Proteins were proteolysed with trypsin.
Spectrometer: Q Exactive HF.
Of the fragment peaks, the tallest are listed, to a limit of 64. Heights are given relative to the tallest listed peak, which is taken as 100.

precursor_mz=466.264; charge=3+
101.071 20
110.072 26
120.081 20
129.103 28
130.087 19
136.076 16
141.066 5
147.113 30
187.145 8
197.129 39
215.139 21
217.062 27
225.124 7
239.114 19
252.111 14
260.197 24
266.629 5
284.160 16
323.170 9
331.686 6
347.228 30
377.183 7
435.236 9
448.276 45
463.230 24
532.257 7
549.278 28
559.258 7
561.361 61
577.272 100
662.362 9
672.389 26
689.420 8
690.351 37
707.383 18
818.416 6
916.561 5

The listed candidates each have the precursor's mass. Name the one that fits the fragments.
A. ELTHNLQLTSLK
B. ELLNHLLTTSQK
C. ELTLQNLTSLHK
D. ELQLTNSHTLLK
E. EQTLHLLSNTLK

Answer: A, ELTHNLQLTSLK.

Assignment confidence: very high, 99%
Ions assigned: imm Q (101.07) | imm H (110.07) | y1-H2O (129.10) | y1-NH3 (130.09) | y1 (147.11) | a2 (215.14) | b2-H2O (225.12) | int(TH) (239.11) | int(HN) (252.11) | y2 (260.20) | y3 (347.23) | y4 (448.28) | b4-H2O (463.23) | y5 (561.36) | b5-H2O (577.27) | y6-NH3 (672.39) | y6 (689.42) | b6-H2O (690.35) | b7-H2O (818.42)